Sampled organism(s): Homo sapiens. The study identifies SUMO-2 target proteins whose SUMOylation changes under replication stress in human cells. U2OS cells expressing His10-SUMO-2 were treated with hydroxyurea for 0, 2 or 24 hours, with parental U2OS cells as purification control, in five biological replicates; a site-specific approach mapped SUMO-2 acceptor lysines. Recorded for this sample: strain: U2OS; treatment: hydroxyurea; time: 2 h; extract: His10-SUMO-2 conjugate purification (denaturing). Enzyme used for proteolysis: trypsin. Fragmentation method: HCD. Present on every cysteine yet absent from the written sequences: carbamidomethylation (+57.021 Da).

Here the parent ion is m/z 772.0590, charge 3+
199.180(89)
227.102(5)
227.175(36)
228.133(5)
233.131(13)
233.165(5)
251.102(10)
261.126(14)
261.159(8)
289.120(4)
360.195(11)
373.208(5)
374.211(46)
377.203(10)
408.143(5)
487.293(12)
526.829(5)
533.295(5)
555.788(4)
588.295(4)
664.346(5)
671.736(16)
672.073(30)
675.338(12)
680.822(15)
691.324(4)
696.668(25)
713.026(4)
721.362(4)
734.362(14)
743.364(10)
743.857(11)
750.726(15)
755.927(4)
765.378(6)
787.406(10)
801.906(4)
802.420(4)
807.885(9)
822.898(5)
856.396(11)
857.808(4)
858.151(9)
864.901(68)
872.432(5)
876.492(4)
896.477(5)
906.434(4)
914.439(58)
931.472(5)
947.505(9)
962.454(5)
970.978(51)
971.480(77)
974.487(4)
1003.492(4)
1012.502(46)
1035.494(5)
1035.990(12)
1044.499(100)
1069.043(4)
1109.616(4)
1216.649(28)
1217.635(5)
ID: LIM[Oxidation]LVNEFYYGRHEGVTEK
P(correct): 0.99
Error: +3.8 ppm
Intensity explained: 72%
Protein's organism: Homo sapiens
Ion assignments:
y3	377.203
y5	533.295
y10++	588.295
y12++	743.364
y13++	807.885
y14++	864.901
y15++	914.439
y16++	970.978
y17++	1044.499
y17+++	696.668
b2	227.175
b3	374.211
b4	487.293
y12-H2O++	734.362
y14-NH3++	856.396
y17-CH4SO++	1012.502
y17-H2O++	1035.494
y17-NH3++	1035.990
a2	199.180
precursor-CH4SO+++	750.726
int(IM[Oxidation]-CO)	233.131
int(IM[Oxidation])	261.126
int(M[Oxidation]LV)	360.195
y16++ M+1	971.480